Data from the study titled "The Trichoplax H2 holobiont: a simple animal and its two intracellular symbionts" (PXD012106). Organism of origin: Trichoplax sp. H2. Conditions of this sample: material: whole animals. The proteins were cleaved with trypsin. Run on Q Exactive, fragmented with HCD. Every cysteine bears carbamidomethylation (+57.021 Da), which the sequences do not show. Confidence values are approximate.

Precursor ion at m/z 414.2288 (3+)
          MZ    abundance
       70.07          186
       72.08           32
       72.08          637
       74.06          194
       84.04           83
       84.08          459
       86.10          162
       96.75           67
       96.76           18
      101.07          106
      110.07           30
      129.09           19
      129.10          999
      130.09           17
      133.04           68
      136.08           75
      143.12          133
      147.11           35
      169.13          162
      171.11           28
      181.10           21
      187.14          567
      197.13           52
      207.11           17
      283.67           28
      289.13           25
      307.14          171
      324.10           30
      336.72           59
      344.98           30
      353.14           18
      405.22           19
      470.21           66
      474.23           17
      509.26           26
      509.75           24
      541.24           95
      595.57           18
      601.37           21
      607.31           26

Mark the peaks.
147.11 y1 +K
74.06 y1++
307.14 y2 +C
470.21 y3 +Y
541.24 y4 +A
129.10 b2++ +KK
601.37 b6
130.09 y1-NH3
289.13 y2-H2O
171.11 b3-NH3++
324.10 int YC
72.08 immonium V
84.08 immonium K-NH3
133.04 immonium C(cam)
136.08 immonium Y

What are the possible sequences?
KKTATAVAYCK
Match confidence: near certain

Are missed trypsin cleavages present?
After K1 and K2; 2 in total.

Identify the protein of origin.
Small ribosomal subunit protein uS9 (TRIADDRAFT_35244, B3RL04, Trichoplax adhaerens), residues 11 to 21.

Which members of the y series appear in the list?
y1, y2, y3 and y4.

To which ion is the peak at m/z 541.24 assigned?
m/z 541.24: y4, the last 4 residues (AYCK), charge 1+.